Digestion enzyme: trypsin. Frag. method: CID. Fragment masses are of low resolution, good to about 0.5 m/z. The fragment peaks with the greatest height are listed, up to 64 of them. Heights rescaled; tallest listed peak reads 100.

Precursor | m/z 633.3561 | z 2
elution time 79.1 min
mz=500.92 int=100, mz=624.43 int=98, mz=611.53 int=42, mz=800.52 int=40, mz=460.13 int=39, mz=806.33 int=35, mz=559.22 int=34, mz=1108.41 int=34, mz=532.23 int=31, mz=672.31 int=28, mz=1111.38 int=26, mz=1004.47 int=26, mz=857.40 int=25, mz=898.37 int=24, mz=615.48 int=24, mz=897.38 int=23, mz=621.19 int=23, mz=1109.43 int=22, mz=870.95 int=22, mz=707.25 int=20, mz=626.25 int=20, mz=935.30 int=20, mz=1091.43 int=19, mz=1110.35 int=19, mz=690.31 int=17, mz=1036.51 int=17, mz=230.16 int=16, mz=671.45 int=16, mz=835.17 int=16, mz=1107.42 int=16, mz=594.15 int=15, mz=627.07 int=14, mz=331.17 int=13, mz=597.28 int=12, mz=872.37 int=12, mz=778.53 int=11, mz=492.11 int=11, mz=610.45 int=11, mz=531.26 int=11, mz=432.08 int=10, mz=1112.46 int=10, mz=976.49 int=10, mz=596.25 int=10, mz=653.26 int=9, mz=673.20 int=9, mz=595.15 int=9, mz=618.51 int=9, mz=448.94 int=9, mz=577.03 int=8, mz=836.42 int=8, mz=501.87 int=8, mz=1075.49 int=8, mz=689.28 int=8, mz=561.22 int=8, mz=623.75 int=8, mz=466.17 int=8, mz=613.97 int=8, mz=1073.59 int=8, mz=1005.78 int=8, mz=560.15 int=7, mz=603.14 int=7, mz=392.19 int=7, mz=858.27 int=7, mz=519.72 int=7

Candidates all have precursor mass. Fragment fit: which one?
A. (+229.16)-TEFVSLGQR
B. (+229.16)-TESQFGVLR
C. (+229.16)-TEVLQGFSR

Pick C, (+229.16)-TEVLQGFSR. A count of matched b and y ions gives 6 for A, 5 for B and 13 for C.

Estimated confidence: 99%
Fragment matches: 331.17 is b1, 392.19 is y3-17, 432.08 is a2, 460.13 is b2, 466.17 is y4, 531.26 is a3, 559.22 is b3, 560.15 is b3 13C, 594.15 is y5, 624.43 is prec-18^2+, 672.31 is b4, 673.20 is b4 13C, 689.28 is y6-18, 707.25 is y6, 800.52 is b5, 806.33 is y7, 857.40 is b6, 858.27 is b6 13C, 935.30 is y8, 976.49 is a7, 1004.47 is b7, 1073.59 is b8-18, 1091.43 is b8